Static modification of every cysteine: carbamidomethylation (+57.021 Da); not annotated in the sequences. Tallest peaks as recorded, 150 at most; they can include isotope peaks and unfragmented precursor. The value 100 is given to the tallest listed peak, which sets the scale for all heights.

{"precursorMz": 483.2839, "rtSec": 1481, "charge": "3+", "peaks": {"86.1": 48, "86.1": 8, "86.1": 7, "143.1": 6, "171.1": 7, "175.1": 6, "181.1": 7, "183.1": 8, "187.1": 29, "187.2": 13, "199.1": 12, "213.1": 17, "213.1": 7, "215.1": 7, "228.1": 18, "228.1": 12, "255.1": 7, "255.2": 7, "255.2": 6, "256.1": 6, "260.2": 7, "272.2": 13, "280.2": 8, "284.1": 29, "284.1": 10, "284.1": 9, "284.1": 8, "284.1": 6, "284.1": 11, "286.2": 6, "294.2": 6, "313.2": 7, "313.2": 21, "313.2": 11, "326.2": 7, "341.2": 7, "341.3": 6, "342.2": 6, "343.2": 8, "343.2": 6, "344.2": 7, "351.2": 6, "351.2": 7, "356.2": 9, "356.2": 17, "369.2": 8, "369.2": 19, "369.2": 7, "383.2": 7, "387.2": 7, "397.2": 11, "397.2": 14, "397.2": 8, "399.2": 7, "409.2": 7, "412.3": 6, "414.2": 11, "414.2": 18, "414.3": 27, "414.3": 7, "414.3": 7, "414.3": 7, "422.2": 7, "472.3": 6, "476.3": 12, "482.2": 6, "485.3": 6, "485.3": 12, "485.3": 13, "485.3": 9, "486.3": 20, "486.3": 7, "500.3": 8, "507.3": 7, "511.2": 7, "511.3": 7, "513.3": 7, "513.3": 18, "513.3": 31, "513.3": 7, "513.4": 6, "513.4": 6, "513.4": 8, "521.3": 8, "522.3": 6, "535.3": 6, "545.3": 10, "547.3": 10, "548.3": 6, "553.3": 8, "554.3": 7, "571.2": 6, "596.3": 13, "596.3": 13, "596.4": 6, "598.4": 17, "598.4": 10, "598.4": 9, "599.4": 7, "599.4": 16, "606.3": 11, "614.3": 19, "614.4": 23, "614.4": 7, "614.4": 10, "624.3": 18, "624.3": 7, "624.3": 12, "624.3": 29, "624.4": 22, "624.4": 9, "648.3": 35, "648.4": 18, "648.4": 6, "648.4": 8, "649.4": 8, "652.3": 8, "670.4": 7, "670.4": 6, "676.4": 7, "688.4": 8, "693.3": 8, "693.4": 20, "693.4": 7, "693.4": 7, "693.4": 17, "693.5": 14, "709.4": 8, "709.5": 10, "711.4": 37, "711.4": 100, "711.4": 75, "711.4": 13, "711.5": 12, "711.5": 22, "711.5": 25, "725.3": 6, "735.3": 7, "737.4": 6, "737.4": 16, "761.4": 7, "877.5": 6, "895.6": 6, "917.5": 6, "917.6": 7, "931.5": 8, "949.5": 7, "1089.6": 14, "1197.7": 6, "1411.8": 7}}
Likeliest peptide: AVLLQVICLYQK (moderate)
Measured neutral mass: 1446.830 Da
Explained peaks:
- 86.1: immonium L/I
- 143.1: a2
- 171.1: b2
- 284.1: b3
- 356.2: y5++
- 369.2: b7++ or a4
- 397.2: b4
- 507.3: b5-H2O
- 624.3: b6
- 693.4: y5-H2O
- 711.4: y5
- 737.4: b7

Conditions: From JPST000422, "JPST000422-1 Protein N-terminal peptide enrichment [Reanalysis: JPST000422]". Conditions of this sample: run type: fraction series; organism: Homo sapiens; strain: HEK293T; material: cells; extract: TrypN digest, SCX salt gradient fractionation; fraction: SCX fraction 17. Proteolysis: trypsin. Recorded on Orbitrap Fusion Lumos. Fragments were measured at unit resolution, so match them within 0.5 m/z.